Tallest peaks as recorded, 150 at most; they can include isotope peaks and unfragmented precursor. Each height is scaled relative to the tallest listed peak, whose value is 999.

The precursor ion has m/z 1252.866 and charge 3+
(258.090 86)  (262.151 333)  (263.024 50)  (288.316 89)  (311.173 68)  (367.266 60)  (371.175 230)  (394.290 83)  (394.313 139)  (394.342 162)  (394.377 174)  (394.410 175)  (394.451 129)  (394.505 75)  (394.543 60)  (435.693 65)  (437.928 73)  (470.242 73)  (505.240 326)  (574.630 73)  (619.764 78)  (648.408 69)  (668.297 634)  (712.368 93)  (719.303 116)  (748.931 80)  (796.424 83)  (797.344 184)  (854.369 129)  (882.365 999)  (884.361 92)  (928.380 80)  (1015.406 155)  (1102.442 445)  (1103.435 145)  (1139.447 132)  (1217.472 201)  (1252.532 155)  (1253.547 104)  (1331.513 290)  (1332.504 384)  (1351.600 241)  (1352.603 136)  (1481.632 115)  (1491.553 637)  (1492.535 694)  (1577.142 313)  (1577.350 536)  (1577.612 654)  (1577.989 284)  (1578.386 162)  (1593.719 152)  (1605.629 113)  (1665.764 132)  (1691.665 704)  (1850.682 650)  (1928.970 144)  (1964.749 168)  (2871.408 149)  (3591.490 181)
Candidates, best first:
1. KVDC[Carbamidomethyl]SEYPC[Carbamidomethyl]LVELAQIC[Carbamidomethyl]SLC[Carbamidomethyl]NDSSMEYNESR (99%)
Mods: carbamidomethylation on C4, carbamidomethylation on C9, carbamidomethylation on C17 and carbamidomethylation on C20 | Chemical formula: C153H242N42O58S5 | Theoretical neutral mass: 3755.5882 Da | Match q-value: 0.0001 | Protein match: Calcium-transporting ATPase (SMA1, Q27779) | Taxon: Schistosoma mansoni | Neutral mass: 3755.576 Da | Stretches of unproven order: K1-E6, P8-C9, L10-V11, E12-L13, A14-Q15, I16-C17, S18-L19, N28-E29, S30-R31
Ion assignments:
- b7, 882.365
- y14, 1691.665
- y12, 1491.553
- y5, 668.297
- y9, 1102.442
- y2, 262.151
- y4, 505.240
- y11, 1331.513
- b11, 1351.600
- int PC[Carbamidomethyl]L, 371.175
- y10, 1217.472
- y6, 797.344
- y16, 1964.749
- y8, 1015.406
- b13, 1593.719
- b11 isotope, 1352.603
- b9, 1139.447
- a7, 854.369
- b6, 719.303
- int PC[Carbamidomethyl]LVEL, 712.368
- int PC[Carbamidomethyl], 258.090
- y7, 928.380
- int PC[Carbamidomethyl]LV, 470.242

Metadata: Sample origin: Schistosoma mansoni. Conditions of this sample: material: esophageal fragment; time: adult, 45 days after mouse infection. The digesting enzyme was trypsin.